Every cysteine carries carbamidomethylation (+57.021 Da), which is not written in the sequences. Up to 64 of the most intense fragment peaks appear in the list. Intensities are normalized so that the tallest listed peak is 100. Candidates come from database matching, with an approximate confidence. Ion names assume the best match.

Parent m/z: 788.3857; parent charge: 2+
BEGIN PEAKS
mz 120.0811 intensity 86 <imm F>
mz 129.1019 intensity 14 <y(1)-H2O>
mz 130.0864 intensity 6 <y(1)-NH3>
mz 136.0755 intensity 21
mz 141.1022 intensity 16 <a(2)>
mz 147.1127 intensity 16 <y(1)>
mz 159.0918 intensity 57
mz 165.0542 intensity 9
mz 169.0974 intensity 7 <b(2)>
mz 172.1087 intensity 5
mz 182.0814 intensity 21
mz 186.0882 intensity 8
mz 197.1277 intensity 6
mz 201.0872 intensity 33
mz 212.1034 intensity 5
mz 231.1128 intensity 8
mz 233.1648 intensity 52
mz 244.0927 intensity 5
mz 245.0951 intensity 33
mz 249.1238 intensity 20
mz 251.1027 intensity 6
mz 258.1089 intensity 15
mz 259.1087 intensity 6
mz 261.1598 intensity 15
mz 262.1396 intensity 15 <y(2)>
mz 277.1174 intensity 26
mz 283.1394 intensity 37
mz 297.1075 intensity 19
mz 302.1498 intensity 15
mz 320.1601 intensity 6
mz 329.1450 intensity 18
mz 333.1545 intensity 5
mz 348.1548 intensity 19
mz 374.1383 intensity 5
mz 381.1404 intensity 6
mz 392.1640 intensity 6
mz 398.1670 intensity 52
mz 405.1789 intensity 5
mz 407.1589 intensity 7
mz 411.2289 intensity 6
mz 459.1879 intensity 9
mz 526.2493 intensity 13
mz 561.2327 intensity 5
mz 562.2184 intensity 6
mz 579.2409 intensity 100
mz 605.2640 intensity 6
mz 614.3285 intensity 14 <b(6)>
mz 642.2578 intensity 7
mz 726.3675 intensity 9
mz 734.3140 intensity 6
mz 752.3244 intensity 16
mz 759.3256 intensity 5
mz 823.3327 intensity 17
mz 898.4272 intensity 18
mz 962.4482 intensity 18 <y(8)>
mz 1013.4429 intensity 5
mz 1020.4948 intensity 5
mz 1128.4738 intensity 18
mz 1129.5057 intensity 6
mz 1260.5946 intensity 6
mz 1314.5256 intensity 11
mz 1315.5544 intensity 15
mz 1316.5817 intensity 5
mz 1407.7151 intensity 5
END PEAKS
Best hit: APFGQLPM[+15.9949]LEVDDK
Est. probability: 90%
Formula: C70H110N16O23S; Calculated monoisotopic mass: 1574.7650 Da; Cleavages seen: 4 of 13; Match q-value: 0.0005; Observed mass: 1574.757 Da; Stretches of unproven order: A1-P2, F3-L6, P7-D12

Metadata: Biological source: Trichoplax sp. H2. Sample conditions: material: whole animals. For digestion, trypsin was used. Fragmentation: HCD; instrument: Q Exactive.